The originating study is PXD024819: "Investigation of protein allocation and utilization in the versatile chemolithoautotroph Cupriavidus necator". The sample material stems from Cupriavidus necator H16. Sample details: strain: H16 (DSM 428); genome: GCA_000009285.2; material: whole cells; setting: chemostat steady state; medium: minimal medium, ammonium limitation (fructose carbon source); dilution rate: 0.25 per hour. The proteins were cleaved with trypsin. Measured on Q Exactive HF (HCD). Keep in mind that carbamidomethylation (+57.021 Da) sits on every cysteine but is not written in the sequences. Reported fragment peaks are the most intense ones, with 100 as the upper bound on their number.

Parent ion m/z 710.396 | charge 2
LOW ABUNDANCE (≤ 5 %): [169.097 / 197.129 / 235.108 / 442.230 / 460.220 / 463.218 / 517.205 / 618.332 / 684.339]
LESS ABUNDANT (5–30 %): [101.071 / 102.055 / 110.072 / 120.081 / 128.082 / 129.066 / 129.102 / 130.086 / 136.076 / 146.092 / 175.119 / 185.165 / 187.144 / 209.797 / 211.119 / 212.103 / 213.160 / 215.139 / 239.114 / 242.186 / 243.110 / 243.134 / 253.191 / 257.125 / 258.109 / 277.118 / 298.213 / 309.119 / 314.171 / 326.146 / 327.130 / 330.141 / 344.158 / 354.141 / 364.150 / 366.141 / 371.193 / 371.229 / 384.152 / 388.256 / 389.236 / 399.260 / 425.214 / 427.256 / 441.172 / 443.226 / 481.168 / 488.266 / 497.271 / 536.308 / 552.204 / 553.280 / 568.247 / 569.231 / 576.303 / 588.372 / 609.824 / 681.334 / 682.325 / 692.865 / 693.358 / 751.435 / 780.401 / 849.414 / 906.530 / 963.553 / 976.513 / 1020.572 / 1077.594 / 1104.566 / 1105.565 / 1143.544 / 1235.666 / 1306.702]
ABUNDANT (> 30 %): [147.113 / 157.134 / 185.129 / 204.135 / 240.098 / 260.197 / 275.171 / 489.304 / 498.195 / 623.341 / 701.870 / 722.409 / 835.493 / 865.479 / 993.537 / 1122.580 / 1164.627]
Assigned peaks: y1 = 147.113 | y2 = 204.135 | y3 = 275.171 | y4 = 388.256 | y5 = 489.304 | y6 = 588.372 | y7 = 751.435 | y8 = 865.479 | y9 = 993.537 | y9++ = 497.271 | y10 = 1122.580 | y11 = 1235.666 | y11++ = 618.332 | y12 = 1306.702 | b2 = 185.129 | b3 = 298.213 | b4 = 427.256 | y1-H2O = 129.102 | y1-NH3 = 130.086 | y4-NH3 = 371.229 | y9-NH3 = 976.513 | y9-H2O++ = 488.266 | y10-H2O = 1104.566 | y10-NH3++ = 553.280 | y11-NH3++ = 609.824 | a2 = 157.134 | a4 = 399.260 | internal AG = 129.066 | internal TL-CO = 187.144 | internal TL-H2O = 197.129 | internal TL = 215.139 | internal EQ-H2O = 240.098 | internal QN = 243.110 | internal LE = 243.134 | internal EQ = 258.109 | internal ALE = 314.171 | internal LEQ = 371.193 | internal ALEQ = 442.230 | immonium Q = 101.071 | immonium E = 102.055 | immonium Y = 136.076 | y10-H2O isotope = 1105.565
Candidate: LALEQNYVTLAGK (0.99)
Modified residues: none
Share of listed intensity explained: 49%
Bonds covered: 12 of 12
Taxon: Cupriavidus necator
Measured neutral mass: 1418.777 Da
Residues the ladder does not order: none
Apparently also in the isolation window: QQSGGGAIVSFELK (2+), giving b2 = 257.125 | y2 = 260.197 | b3 = 344.158 | y4 = 536.308 | y5 = 623.341 | y6 = 722.409 | y7 = 835.493 | y8 = 906.530 | y9 = 963.553 | y10 = 1020.572 | y11 = 1077.594 | y12 = 1164.627